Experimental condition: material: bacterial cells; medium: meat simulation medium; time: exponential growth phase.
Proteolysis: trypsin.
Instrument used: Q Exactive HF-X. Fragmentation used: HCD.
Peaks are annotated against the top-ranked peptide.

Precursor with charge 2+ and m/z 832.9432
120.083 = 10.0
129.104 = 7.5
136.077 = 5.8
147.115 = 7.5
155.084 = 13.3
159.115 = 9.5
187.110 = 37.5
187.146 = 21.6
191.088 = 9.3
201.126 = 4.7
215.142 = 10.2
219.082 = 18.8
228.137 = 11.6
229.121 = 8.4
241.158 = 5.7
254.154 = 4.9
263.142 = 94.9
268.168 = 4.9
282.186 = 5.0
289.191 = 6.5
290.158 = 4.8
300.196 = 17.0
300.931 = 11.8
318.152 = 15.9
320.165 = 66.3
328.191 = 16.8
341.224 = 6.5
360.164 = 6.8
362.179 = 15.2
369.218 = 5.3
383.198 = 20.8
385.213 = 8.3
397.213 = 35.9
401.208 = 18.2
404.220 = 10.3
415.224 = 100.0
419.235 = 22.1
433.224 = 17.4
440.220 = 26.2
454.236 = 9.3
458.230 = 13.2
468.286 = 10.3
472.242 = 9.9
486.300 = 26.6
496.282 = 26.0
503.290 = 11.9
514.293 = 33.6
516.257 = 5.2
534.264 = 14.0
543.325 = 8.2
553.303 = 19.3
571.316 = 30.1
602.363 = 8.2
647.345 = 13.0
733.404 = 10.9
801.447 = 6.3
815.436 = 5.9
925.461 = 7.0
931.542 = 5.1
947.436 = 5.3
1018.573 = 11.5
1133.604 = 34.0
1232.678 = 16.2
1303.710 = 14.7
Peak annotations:
mz,ion
147.115,y1 +K
289.191,y3 +AA
404.220,y4 +D
503.290,y5 +V
602.363,y6 +V
733.404,y7 +M
931.542,y9 +VV
1018.573,y10 +S
1133.604,y11 +D
1232.678,y12 +V
1303.710,y13 +A
215.142,b2 +TL
362.179,b3 +M[+15.9949]
129.104,y1-H2O
201.126,y2-NH3
369.218,b4-CH4SO
468.286,b5-CH4SO
187.146,a2
Peptide: TLM[+15.9949]AVDSVVMVVDAAK
Certainty: 0.99
Modified residues: oxidation on M3 | Error: +11.6 ppm | Cleavages seen: 12 of 15 | Precursor neutral mass: 1663.872 Da | Stretches of unproven order: T1-L2